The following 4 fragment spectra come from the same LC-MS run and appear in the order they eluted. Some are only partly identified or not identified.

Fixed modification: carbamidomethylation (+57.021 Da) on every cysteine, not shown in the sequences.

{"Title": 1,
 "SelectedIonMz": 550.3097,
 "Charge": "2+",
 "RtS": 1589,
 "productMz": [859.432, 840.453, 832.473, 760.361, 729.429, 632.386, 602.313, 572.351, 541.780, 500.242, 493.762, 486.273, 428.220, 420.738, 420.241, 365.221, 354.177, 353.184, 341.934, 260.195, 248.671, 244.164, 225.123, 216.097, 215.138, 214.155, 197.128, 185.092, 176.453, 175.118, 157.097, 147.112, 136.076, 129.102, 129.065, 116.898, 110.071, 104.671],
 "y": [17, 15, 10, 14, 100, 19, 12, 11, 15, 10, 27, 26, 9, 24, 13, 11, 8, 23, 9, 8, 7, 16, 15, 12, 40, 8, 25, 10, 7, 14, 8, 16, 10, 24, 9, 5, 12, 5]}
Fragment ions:
y1+ +K 147.11
y2+ +P 244.16
y5+ +PYK 632.39
y6+ +P 729.43
y6++ 365.22
y1-H2O+ 129.10
y7-NH3+ 840.45
y7-NH3++ 420.74
b2-H2O+ 225.12
b3-H2O+ 353.18
a2+ 215.14
int. PPYK 486.27
imm Y 136.08
Possible peptides: {"EIQPPYKPK": "80%"}

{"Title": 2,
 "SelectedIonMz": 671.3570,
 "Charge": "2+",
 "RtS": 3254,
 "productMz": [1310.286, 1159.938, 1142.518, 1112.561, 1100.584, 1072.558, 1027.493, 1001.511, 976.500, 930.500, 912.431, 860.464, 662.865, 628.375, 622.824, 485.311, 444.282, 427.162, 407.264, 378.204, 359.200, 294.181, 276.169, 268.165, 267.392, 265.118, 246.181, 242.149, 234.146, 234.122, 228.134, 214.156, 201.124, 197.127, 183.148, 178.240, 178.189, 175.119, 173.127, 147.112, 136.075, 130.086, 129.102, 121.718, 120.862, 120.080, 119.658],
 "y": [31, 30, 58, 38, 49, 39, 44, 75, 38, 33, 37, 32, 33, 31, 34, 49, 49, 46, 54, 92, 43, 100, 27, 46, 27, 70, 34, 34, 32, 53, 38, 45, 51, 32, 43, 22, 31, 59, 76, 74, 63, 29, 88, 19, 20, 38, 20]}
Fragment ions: none made
Possible peptides: no confident match

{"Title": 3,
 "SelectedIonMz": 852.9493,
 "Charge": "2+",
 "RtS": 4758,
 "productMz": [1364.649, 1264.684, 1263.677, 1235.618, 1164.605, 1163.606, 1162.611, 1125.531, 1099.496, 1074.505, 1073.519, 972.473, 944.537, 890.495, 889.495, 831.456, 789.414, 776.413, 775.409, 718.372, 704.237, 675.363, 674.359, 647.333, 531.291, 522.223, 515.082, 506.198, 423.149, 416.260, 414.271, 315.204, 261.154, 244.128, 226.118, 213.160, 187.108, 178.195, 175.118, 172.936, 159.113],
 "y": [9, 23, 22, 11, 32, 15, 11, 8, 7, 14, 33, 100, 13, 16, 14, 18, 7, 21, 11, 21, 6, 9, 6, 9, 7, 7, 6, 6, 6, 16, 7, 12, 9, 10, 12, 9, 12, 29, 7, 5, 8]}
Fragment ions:
y1+ +R 175.12
y3+ +LQ 416.26
y7+ 890.50
y10+ +SEE 1235.62
Possible peptides: {"DLIKSEEMNTKLQR": "65%"}

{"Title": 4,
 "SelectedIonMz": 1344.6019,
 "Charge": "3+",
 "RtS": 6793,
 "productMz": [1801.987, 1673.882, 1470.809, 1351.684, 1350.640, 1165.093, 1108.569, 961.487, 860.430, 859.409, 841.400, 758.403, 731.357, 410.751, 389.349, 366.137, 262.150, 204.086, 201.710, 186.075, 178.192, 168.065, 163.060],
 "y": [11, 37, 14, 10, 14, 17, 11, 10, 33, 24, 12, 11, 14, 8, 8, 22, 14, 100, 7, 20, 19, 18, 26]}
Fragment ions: none made
Possible peptides: no confident match

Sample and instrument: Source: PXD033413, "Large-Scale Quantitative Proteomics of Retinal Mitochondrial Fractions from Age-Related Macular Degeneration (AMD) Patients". The biological material was derived from Homo sapiens. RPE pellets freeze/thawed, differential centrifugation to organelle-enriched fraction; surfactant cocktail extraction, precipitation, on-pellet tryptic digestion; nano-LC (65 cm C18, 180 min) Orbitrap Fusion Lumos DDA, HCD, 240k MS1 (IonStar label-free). The sample: material: retinal pigment epithelium, organelle-enriched fraction; clinical group: early AMD (Minnesota Grading System stage 2). Proteolysis: trypsin. Which instrument? Orbitrap Fusion Lumos.